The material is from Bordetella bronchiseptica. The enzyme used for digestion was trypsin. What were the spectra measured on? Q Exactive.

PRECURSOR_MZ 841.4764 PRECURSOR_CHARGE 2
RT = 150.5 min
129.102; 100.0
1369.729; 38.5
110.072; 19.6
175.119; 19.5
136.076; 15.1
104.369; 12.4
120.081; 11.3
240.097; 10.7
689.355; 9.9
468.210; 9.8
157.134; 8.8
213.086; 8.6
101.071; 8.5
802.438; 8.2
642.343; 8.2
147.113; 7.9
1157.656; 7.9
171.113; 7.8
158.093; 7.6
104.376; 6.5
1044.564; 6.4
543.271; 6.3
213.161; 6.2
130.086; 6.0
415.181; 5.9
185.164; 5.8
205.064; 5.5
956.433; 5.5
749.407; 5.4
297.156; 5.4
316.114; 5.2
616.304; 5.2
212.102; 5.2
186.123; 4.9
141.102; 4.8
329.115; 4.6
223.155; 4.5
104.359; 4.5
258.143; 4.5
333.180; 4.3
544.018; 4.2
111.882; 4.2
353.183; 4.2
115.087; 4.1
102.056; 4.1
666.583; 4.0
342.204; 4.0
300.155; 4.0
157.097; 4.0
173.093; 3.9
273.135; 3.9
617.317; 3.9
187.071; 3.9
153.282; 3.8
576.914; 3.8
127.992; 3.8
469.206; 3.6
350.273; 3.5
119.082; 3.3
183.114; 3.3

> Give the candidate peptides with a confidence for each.
AIKPDIEIIGVQTER
ID confidence: confident
Not ruled out: nothing close

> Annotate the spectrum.
imm. Q = 101.071, imm. E = 102.056, a2 = 157.134, y1-NH3 = 158.093, y1 = 175.119, y6 = 689.355, y13^2 = 749.407, y7 = 802.438, y9 = 1044.564, y10 = 1157.656, y12 = 1369.729

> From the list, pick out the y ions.
y1, y6, y7, y9, y10, y12 and y13.

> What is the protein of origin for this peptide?
Threonine ammonia-lyase (ilvA_1, A0ABR4RKX5), residues 191 to 205.

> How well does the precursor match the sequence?
Using the theoretical m/z of 841.4778, one obtains an error of -1.7 ppm.

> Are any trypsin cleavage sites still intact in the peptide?
No missed sites.